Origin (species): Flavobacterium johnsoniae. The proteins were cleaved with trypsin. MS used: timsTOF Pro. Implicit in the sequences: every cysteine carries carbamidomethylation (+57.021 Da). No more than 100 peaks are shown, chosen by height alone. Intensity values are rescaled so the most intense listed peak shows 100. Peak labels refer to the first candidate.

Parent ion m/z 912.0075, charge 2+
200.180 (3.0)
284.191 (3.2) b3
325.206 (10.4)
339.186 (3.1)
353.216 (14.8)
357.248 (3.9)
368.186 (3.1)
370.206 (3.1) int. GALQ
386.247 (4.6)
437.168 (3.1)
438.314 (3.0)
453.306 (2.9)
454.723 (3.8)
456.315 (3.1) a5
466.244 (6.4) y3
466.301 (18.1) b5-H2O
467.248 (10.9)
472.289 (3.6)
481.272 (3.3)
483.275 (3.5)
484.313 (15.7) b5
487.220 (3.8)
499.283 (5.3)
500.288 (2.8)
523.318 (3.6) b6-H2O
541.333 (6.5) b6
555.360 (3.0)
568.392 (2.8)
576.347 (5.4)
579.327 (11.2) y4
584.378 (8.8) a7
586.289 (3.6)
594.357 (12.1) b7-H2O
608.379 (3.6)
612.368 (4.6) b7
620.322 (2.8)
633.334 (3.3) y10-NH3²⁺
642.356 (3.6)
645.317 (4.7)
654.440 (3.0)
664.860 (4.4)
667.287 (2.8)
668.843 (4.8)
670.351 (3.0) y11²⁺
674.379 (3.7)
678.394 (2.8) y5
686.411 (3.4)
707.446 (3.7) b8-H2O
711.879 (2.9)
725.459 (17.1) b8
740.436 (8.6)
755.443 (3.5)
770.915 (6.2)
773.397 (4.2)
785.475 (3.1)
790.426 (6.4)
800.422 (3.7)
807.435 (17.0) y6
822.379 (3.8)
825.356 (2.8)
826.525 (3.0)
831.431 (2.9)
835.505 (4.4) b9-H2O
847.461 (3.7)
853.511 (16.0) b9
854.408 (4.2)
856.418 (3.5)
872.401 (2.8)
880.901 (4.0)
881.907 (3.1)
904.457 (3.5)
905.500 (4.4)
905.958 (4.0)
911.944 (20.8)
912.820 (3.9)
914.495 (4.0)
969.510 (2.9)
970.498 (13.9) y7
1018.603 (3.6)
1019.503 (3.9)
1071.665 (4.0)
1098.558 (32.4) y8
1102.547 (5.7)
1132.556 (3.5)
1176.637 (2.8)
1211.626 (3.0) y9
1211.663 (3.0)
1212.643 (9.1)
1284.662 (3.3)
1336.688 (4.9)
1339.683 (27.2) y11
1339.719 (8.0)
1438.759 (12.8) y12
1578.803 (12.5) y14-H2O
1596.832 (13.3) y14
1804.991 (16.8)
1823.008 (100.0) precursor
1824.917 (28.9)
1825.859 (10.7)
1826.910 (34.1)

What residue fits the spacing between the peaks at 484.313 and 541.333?
Difference 57.020, in line with glycine (G) (residue mass 57.021).

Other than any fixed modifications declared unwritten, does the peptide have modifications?
No modifications to list.

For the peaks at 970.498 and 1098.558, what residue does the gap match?
The gap is 128.060, which matches glutamine (Q), residue mass 128.059.

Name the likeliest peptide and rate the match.
IIGTVGALQYEVIQYR (99%)

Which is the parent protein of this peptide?
Peptide chain release factor 3 (prfC, A0A1M6S857), residues 435 to 450.

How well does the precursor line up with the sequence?
+0.9 ppm, based on a calculated m/z of 912.0067.

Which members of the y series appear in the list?
y3, y4, y5, y6, y7, y8, y9, y11, y12 and y14.